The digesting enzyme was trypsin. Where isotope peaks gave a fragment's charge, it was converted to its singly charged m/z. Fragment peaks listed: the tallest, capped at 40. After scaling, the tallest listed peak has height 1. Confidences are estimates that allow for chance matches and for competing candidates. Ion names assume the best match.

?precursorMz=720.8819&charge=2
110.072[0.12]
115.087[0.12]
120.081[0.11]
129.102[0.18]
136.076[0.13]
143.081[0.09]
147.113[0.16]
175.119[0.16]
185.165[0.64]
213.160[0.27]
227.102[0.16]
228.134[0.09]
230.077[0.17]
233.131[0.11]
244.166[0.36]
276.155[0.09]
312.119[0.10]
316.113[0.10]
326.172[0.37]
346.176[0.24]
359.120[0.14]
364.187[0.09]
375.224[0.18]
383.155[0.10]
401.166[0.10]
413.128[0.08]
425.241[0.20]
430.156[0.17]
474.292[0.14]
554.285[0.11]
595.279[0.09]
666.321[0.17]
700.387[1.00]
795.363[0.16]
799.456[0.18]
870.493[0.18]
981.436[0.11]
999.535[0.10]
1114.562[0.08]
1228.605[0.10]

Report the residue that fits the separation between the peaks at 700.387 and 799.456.
gap=99.069; residue=valine (V); residue mass=99.068

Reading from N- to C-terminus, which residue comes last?
Lysine, K.

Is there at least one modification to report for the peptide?
No reportable modification.

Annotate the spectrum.
y1 +K 147.113 | y2 +E 276.155 | y3 +V 375.224 | y4 +V 474.292 | y6 +PE 700.387 | y7 +V 799.456 | y8 +A 870.493 | y9 +E 999.535 | y10 +D 1114.562 | y11 +N 1228.605 | b2 +VL 213.160 | y1-H2O 129.102 | a2 185.165 | internal-PE 227.102 | internal-LN 228.134 | internal-ND 230.077 | internal-DEA 316.113 | internal-VPE 326.172 | internal-NDE 359.120 | internal-VPEV 425.241 | internal-NDEA 430.156 | internal-PEVVE 554.285

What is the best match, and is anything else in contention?
VLNDEAVPEVVEK
Match probability: 0.99